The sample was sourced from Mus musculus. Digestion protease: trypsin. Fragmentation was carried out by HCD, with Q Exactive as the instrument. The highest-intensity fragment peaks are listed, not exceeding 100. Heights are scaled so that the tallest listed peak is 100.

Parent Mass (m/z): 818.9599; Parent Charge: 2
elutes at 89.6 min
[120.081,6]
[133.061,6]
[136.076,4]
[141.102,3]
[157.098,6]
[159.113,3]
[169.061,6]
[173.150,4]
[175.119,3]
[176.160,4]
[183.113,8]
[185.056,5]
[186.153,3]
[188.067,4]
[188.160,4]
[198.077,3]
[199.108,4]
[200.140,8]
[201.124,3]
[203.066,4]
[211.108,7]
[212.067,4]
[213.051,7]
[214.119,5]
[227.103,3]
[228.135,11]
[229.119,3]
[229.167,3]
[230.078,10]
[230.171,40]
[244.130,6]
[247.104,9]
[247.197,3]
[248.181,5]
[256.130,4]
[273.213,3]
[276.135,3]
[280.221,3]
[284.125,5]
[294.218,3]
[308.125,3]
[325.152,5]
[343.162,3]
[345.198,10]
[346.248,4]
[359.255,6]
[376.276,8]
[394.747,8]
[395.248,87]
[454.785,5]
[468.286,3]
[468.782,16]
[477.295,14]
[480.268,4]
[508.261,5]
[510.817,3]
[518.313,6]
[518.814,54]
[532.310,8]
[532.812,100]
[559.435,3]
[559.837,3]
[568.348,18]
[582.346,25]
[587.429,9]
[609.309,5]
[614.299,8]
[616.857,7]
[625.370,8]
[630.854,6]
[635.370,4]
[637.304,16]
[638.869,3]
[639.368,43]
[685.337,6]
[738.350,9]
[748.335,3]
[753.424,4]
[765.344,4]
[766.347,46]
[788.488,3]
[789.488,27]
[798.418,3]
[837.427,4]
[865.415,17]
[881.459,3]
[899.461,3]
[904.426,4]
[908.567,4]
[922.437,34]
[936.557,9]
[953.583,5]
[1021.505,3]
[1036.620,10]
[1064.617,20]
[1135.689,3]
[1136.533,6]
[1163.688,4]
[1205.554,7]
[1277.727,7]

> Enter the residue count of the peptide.
Number of residues: 10.

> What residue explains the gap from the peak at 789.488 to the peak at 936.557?
Taking the difference yields 147.069, in agreement with phenylalanine (F), residue mass 147.068.

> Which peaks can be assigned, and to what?
y1 at 133.061 | y2 at 247.104 | b1 at 587.429 | b3 at 789.488 | b4 at 936.557 | b5 at 1064.617 | b5²⁺ at 532.812 | b6 at 1163.688 | b6²⁺ at 582.346 | b7 at 1277.727 | b7²⁺ at 639.368 | y2-NH3 at 230.078 | y3-NH3 at 343.162 | b7-NH3²⁺ at 630.854 | a1 at 559.435 | a4 at 908.567 | a5 at 1036.620 | a6 at 1135.689 | Imm-F at 120.081 | intact tag at 230.171

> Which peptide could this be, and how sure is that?
[TMT6plex]-K[TMT6plex]SDFQVNLNN, firm

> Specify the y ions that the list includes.
y1 and y2.